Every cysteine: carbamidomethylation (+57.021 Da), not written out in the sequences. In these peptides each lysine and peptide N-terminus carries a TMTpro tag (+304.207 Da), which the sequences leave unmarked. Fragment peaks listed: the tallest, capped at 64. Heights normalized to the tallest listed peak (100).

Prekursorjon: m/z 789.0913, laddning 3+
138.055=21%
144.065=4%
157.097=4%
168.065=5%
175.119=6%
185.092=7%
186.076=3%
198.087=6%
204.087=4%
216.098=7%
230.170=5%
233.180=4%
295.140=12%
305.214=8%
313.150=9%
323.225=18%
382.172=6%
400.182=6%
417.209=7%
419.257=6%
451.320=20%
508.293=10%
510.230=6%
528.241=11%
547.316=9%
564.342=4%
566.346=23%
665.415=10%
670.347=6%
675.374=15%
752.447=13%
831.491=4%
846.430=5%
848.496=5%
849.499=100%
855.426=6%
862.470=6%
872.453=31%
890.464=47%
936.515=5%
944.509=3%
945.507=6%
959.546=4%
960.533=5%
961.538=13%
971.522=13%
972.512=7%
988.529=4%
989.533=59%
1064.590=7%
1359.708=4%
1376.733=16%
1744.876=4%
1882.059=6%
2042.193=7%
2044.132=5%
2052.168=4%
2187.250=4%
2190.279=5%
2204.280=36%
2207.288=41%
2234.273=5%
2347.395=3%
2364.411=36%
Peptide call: NQQNTVPSQSQPSVDK
Confidence in the match: very high, 99%
Modifications: only the fixed ones; Elemental formula: C87[13C]14H167N25[15N]4O35; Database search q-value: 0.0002; Order taken from the database: N4-T5, P7-Q9, S10-Q11
Ion assignments: 157.10 = int PS-28 | 185.09 = int PS | 198.09 = int NT-18 | 216.10 = int NT | 295.14 = int PSQ-18 | 305.21 = tag ion | 313.15 = int PSQ | 400.18 = int PSQS | 419.26 = b1 | 451.32 = y1 | 528.24 = int PSQSQ | 547.32 = b2 | 566.35 = y2 | 665.42 = y3 | 675.37 = b3 | 752.45 = y4 | 831.49 = y5-18 | 849.50 = y5 | 862.47 = a5 | 872.45 = b5-18 | 890.46 = b5 | 959.55 = y6-18 | 960.53 = y6-17 | 961.54 = a6 | 971.52 = b6-18 | 972.51 = b6-17 | 989.53 = b6 | 1064.59 = y7 | 1359.71 = y10-17 | 1376.73 = y10

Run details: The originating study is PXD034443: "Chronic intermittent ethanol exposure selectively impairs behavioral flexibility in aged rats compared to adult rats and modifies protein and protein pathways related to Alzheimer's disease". Sampled organism(s): Rattus norvegicus. Conditions of this sample: material: hippocampus; time: aged (70 weeks old at start); tmt mix: ethanol gavage and water gavage rats; fraction: 20. Digested with trypsin. The measurements were made on Q Exactive HF.